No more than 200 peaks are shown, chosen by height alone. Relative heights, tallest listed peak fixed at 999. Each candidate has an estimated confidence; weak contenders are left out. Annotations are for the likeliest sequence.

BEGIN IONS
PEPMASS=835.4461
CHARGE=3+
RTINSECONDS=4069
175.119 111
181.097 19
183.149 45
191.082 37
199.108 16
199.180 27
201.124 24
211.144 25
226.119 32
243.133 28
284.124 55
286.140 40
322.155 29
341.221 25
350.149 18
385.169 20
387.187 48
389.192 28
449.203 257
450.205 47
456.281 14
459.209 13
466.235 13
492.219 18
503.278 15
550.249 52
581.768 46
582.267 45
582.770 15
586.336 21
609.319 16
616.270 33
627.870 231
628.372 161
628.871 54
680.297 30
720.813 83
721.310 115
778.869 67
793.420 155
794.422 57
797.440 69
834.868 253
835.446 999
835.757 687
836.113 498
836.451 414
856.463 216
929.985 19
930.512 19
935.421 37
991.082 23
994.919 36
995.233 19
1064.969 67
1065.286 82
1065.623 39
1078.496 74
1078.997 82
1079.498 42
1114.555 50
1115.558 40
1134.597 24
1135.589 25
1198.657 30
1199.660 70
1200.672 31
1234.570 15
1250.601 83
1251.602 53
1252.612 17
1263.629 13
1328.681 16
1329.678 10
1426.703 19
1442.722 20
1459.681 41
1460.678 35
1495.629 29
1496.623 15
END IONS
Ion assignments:
175.119,y1+
627.870,y10++
856.463,y15++
793.420,b7+
1250.601,b12+
929.985,b17++
835.446,p+++
628.372,y10++ 13C
628.871,y10++ 13C2
794.422,b7+ 13C
1251.602,b12+ 13C
1252.612,b12+ 13C2
Putative IDs:
1. DVIPRPDPGTSDLREPLPVQFR | possible, 60%

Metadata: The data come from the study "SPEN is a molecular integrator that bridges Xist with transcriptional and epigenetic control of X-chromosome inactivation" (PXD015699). Species sampled: Mus musculus. Conditions of this sample: material: nuclear extract; extract: GFP-trap immunoprecipitate. Peptides were generated by digestion with trypsin. MS2 spectra: HCD, acquired on Q Exactive HF-X.